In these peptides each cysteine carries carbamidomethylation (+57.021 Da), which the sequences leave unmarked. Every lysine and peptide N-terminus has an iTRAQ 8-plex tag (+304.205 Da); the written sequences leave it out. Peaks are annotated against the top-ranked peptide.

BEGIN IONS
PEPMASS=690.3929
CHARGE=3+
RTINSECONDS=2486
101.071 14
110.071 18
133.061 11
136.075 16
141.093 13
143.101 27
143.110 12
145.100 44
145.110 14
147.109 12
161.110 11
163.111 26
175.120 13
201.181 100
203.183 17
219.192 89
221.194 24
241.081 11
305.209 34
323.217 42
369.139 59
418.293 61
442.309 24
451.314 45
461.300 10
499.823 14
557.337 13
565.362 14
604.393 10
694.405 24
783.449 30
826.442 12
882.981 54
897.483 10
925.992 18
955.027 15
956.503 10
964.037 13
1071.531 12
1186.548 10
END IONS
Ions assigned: 451.314: y1 +K | 442.309: y2++ +K | 499.823: y3++ +D | 557.337: y4++ +D | 826.442: y8++ | 418.293: b1 +L | 565.362: b2 +F | 694.405: b3 +E | 956.503: b5 +FD | 1071.531: b6 +D | 1186.548: b7 +D | 305.209: cleaved tag
First choice: LFEFDDDKK
Confidence in the match: 0.99
Mods: only the fixed ones
Formula: C74[13C]21H149N20[15N]3O27
Calculated mass: 2068.1609 Da
Mass error: -1.9 ppm
Share of listed intensity explained: 27%
From protein: Small ribosomal subunit protein eS6 (C7M84_003947, A0A3R7N4Z8)
Residues the ladder does not order: F4-D5

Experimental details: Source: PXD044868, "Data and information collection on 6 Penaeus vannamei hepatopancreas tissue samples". The sample was taken from Penaeus vannamei. Recorded for this sample: material: hepatopancreas; treatment: white spot syndrome virus infection; time: 12 h post infection. Enzyme: trypsin. Mass spectrometer: Q Exactive HF.